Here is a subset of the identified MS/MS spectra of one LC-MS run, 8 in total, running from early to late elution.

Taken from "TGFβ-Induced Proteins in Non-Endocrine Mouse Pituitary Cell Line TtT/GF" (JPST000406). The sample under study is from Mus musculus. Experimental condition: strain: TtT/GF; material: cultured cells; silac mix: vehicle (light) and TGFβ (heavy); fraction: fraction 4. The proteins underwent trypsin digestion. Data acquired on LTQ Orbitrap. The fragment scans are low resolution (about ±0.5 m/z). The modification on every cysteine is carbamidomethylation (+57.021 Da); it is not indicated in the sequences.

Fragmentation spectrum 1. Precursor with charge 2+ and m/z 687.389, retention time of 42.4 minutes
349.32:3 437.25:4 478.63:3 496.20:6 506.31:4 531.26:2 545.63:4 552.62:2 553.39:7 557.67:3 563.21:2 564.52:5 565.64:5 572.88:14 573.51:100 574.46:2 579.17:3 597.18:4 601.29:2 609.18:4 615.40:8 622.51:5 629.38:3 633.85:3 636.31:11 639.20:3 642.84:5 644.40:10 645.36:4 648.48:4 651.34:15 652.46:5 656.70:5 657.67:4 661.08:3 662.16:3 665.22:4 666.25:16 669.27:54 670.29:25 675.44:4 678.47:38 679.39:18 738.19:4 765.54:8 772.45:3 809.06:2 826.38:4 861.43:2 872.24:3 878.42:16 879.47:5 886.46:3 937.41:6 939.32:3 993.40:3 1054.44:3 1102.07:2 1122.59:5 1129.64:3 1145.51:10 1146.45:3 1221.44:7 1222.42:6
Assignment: VEPAVIEAQNAVK(+6.02) - near certain, 99%
Marked peaks: 437.25 is y4+, 636.31 is y6+, 878.42 is y8+, 1145.51 is y11+, 573.51 is y11++, 496.20 is b5+, 609.18 is b6+, 937.41 is b9+, 1122.59 is b11+, 1221.44 is b12+, 861.43 is y8-NH3+, 678.47 is precursor-H2O++, 879.47 is y8+ 13C, 1146.45 is y11+ 13C, 1222.42 is b12+ 13C

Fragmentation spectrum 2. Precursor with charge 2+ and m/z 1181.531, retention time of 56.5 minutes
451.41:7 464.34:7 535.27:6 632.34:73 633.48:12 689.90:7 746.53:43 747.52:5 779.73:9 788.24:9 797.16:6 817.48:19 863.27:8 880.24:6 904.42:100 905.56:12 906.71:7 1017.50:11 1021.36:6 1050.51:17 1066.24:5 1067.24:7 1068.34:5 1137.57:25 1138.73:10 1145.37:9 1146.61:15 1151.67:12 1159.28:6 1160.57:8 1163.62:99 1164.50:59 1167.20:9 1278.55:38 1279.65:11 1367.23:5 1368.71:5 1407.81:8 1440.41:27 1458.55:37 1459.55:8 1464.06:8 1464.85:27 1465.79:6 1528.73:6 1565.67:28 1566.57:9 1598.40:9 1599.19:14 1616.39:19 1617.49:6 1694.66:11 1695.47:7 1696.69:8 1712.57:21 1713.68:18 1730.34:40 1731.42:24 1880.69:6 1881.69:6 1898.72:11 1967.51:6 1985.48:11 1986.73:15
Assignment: VYCNMETGETCISANPASVPR(+6.02) - near certain, 99%
Marked peaks: 464.34 is y4+, 535.27 is y5+, 632.34 is y6+, 746.53 is y7+, 817.48 is y8+, 904.42 is y9+, 1017.50 is y10+, 1278.55 is y12+, 1407.81 is y13+, 1464.85 is y14+, 1565.67 is y15+, 1694.66 is y16+, 1050.51 is y19++, 797.16 is b6+, 1458.55 is b12+, 1616.39 is b14+, 1730.34 is b15+, 1898.72 is b17+, 1160.57 is y11-NH3+, 880.24 is b7-H2O+, 1066.24 is b9-H2O+, 1067.24 is b9-NH3+, 1167.20 is b10-H2O+, 1440.41 is b12-H2O+, 1598.40 is b14-H2O+, 1712.57 is b15-H2O+, 1880.69 is b17-H2O+, 633.48 is y6+ 13C, 747.52 is y7+ 13C, 905.56 is y9+ 13C, 1068.34 is b9-NH3+ 13C, 1279.65 is y12+ 13C, 1459.55 is b12+ 13C, 1465.79 is y14+ 13C, 1566.57 is y15+ 13C, 1617.49 is b14+ 13C, 1695.47 is y16+ 13C, 1731.42 is b15+ 13C

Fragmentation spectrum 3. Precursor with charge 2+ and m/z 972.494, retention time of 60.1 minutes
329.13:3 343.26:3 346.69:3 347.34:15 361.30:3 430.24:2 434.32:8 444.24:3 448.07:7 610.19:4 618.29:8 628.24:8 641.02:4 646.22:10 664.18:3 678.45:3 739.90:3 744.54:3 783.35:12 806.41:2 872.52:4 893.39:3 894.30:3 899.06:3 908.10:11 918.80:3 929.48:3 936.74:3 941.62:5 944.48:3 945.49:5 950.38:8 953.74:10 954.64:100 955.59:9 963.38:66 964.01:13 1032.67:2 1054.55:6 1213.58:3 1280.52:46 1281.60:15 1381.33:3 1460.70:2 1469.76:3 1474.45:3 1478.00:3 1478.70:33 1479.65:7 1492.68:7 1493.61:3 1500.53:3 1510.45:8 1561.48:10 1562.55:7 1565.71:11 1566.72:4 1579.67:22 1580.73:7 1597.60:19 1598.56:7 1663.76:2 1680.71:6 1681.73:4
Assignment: EK(+6.02)DSPTPETFQMLSPPK(+6.02) - near certain, 99%
Marked peaks: 347.34 is y3+, 434.32 is y4+, 678.45 is y6+, 806.41 is y7+, 953.74 is y8+, 1054.55 is y9+, 1280.52 is y11+, 641.02 is y11++, 1478.70 is y13+, 739.90 is y13++, 1565.71 is y14+, 783.35 is y14++, 1680.71 is y15+, 908.10 is y16++, 664.18 is b6+, 1597.60 is b14+, 329.13 is y3-H2O+, 1460.70 is y13-H2O+, 1663.76 is y15-NH3+, 361.30 is b3-H2O+, 448.07 is b4-H2O+, 646.22 is b6-H2O+, 872.52 is b8-H2O+, 1492.68 is b13-H2O+, 1579.67 is b14-H2O+, 963.38 is precursor-H2O++, 1281.60 is y11+ 13C, 1479.65 is y13+ 13C, 1566.72 is y14+ 13C, 1598.56 is b14+ 13C, 1681.73 is y15+ 13C

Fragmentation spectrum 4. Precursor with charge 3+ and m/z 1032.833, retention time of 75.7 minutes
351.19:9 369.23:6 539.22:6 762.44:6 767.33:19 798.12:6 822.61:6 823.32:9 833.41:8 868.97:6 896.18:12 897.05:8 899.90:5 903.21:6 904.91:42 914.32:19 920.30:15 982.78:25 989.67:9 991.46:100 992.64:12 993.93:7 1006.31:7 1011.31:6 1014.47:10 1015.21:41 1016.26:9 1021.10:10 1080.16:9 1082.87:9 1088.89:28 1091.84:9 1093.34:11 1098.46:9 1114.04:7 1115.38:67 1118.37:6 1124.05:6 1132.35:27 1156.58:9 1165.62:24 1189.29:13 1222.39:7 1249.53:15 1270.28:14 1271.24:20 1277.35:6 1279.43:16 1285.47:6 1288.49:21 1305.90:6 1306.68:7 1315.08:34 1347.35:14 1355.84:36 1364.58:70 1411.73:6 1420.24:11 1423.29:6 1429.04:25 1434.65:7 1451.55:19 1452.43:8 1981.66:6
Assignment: VITNQYNSPTGLYSSENISNFNNAVESK(+6.02) - very likely, 90%
Marked peaks: 369.23 is y3+, 539.22 is y5+, 767.33 is y7+, 914.32 is y8+, 1115.38 is y10+, 823.32 is y15++, 904.91 is y16++, 989.67 is y18++, 1088.89 is y20++, 1132.35 is y21++, 1189.29 is y22++, 1271.24 is y23++, 833.41 is b7+, 920.30 is b8+, 1118.37 is b10+, 1288.49 is b12+, 1451.55 is b13+, 991.46 is b18++, 1091.84 is b20++, 1165.62 is b21++, 1222.39 is b22++, 1279.43 is b23++, 1315.08 is b24++, 1364.58 is b25++, 1429.04 is b26++, 1011.31 is y9-NH3+, 1098.46 is y10-NH3+, 903.21 is b8-NH3+, 1434.65 is b13-NH3+, 868.97 is b16-H2O++, 1082.87 is b20-H2O++, 1156.58 is b21-H2O++, 1305.90 is b24-H2O++, 1355.84 is b25-H2O++, 1420.24 is b26-H2O++, 1452.43 is b13+ 13C

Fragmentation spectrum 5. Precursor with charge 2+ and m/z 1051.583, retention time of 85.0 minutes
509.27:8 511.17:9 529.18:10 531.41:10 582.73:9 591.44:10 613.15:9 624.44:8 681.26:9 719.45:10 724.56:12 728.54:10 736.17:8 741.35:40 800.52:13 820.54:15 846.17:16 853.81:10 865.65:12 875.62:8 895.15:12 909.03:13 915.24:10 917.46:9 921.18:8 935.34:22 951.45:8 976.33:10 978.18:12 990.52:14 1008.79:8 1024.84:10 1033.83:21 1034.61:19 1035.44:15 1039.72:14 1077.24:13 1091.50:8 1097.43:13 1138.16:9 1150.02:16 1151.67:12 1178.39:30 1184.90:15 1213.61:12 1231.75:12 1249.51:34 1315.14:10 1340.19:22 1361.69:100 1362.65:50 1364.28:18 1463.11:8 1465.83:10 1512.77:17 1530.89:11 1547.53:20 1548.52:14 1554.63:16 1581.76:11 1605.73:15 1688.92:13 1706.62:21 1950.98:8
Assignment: LLEQAWPLSEAQVQASVVK(+6.02) - very likely, 90%
Marked peaks: 509.27 is y5+, 736.17 is y7+, 935.34 is y9+, 1151.67 is y11+, 1361.69 is y13+, 681.26 is y13++, 1547.53 is y14+, 741.35 is b6+, 951.45 is b8+, 1465.83 is b13+, 917.46 is y9-H2O+, 1362.65 is y13+ 13C, 1548.52 is y14+ 13C

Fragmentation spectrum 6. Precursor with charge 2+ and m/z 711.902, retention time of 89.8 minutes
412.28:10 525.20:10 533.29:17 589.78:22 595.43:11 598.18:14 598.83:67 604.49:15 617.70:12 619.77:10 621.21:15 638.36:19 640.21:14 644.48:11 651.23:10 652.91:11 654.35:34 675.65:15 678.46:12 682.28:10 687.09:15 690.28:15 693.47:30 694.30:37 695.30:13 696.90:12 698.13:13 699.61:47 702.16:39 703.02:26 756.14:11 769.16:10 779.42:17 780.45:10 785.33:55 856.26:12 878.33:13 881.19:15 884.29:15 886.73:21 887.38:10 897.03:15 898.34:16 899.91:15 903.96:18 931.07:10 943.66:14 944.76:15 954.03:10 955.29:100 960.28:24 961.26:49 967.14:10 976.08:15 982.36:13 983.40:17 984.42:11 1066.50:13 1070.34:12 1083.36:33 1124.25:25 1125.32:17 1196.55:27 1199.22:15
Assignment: LLLQGLMDSVEAK(+6.02) - near certain, 99%
Marked peaks: 654.35 is y6+, 785.33 is y7+, 898.34 is y8+, 955.29 is y9+, 1083.36 is y10+, 1196.55 is y11+, 598.83 is y11++, 525.20 is b5+, 638.36 is b6+, 884.29 is b8+, 1070.34 is b10+, 621.21 is b6-NH3+

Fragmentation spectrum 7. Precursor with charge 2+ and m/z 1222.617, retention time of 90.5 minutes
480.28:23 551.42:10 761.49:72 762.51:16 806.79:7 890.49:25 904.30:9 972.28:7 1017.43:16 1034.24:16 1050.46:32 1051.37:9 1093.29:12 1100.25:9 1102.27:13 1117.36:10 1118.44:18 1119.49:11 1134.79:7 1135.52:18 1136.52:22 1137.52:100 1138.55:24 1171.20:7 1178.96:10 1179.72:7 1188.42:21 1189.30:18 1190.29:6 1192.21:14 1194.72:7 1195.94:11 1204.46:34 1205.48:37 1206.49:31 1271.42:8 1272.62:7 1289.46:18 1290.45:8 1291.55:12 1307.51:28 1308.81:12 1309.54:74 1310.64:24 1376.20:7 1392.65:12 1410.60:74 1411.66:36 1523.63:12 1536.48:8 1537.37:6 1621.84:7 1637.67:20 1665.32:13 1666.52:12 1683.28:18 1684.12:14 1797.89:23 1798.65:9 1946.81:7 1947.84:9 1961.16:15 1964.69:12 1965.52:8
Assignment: LQLEYCNLTATSCEPLASVLR(+6.02) - near certain, 99%
Marked peaks: 480.28 is y4+, 551.42 is y5+, 761.49 is y7+, 890.49 is y8+, 1050.46 is y9+, 1137.52 is y10+, 1309.54 is y12+, 1410.60 is y13+, 1523.63 is y14+, 1637.67 is y15+, 1797.89 is y16+, 1102.27 is y19++, 1034.24 is b8+, 1135.52 is b9+, 1307.51 is b11+, 1964.69 is b17+, 1291.55 is y12-H2O+, 1392.65 is y13-H2O+, 904.30 is b7-NH3+, 1017.43 is b8-NH3+, 1117.36 is b9-H2O+, 1118.44 is b9-NH3+, 1188.42 is b10-H2O+, 1289.46 is b11-H2O+, 1536.48 is b13-H2O+, 1946.81 is b17-H2O+, 1051.37 is y9+ 13C, 1119.49 is b9-NH3+ 13C, 1138.55 is y10+ 13C, 1189.30 is b10-H2O+ 13C, 1290.45 is b11-H2O+ 13C, 1310.64 is y12+ 13C, 1411.66 is y13+ 13C, 1537.37 is b13-H2O+ 13C, 1965.52 is b17+ 13C

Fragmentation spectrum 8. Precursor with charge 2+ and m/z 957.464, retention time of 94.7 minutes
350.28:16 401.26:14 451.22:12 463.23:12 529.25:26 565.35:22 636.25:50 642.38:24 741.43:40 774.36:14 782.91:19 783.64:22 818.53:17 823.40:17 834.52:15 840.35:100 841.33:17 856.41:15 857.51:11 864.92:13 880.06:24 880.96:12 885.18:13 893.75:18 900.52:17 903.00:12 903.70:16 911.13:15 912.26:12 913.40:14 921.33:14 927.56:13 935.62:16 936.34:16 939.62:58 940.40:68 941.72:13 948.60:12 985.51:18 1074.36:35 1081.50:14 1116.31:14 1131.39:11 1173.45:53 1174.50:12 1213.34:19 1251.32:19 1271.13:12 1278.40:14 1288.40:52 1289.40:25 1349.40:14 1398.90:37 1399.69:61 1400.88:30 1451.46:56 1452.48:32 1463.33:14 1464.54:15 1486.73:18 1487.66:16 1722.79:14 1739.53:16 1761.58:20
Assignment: MFAIYDGFEGFANGQIK(+6.02) - near certain, 99%
Marked peaks: 451.22 is y4+, 565.35 is y5+, 636.25 is y6+, 840.35 is y8+, 1116.31 is y10+, 1173.45 is y11+, 1288.40 is y12+, 1451.46 is y13+, 782.91 is y14++, 818.53 is y15++, 350.28 is b3+, 463.23 is b4+, 741.43 is b6+, 1074.36 is b9+, 1131.39 is b10+, 1278.40 is b11+, 1349.40 is b12+, 1463.33 is b13+, 1761.58 is b16+, 823.40 is y8-NH3+, 948.60 is precursor-H2O++, 841.33 is y8+ 13C, 1174.50 is y11+ 13C, 1289.40 is y12+ 13C, 1452.48 is y13+ 13C